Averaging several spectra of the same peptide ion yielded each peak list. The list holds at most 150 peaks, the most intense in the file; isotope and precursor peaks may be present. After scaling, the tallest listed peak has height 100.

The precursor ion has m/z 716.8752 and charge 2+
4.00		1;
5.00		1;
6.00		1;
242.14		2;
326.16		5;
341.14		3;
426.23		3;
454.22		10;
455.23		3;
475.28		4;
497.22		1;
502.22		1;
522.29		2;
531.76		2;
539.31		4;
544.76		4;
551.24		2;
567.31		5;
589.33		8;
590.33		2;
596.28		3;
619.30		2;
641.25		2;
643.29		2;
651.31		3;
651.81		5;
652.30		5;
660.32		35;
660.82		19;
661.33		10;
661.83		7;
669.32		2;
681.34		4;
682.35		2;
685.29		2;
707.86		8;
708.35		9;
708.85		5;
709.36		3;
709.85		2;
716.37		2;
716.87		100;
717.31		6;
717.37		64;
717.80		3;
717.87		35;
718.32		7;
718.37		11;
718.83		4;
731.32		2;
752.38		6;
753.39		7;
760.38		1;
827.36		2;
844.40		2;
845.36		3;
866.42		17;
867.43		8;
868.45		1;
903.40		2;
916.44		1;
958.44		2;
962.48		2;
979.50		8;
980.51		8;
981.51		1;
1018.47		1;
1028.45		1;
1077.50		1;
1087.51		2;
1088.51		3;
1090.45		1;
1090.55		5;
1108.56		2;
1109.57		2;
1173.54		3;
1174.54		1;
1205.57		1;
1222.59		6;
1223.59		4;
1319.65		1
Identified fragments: y4 475.28, y5 +N 589.33, y6 +Y 752.38, y7 +N 866.42, y8 +L 979.50, y10 +DQ 1222.59, y11 +P 1319.65, y11 2+ 660.32, b3 +LPD 326.16, b4 +Q 454.22, b5 +L 567.31, b6 +N 681.34, b7 +Y 844.40, b8 +N 958.44, b10 +SQ 1173.54, y8-NH3 962.48, y9-NH3 1090.55, y10-NH3 1205.57, y11-H2O 2+ 651.31, y11-NH3 2+ 651.81, b9-NH3 1028.45, a4 426.23, a5 539.31, precursor-H2O 2+ 707.86, precursor-NH3 2+ 708.35, precursor 2+ 716.87, int. QL 242.14, int. PDQ 341.14, int. PDQLNY 731.32, b4 13C 455.23, y5 13C 590.33, y11-NH3 2+ 13C 652.30, y11 2+ 13C 660.82, y11 2+ 13C2 661.33, y11 2+ 13C3 661.83, b6 13C 682.35, precursor-NH3 2+ 13C 708.85, precursor-NH3 2+ 13C2 709.36, precursor 2+ 13C 717.37, precursor 2+ 13C2 717.87, precursor 2+ 13C3 718.37, y7 13C 867.43, y7 13C2 868.45, y8 13C 980.51, y8 13C2 981.51, b10 13C 1174.54, y10 13C 1223.59
Suggested sequence: LPDQLNYNSQLK (almost certain)
Mods: none
Molecular formula: C63H101N17O21
Matched intensity: 85%
Cleavages seen: 9 of 11
Order not shown by the fragments: S9-Q10, L11-K12

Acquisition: The sample comes from Zea mays. Tandem mass spectra were obtained by CID.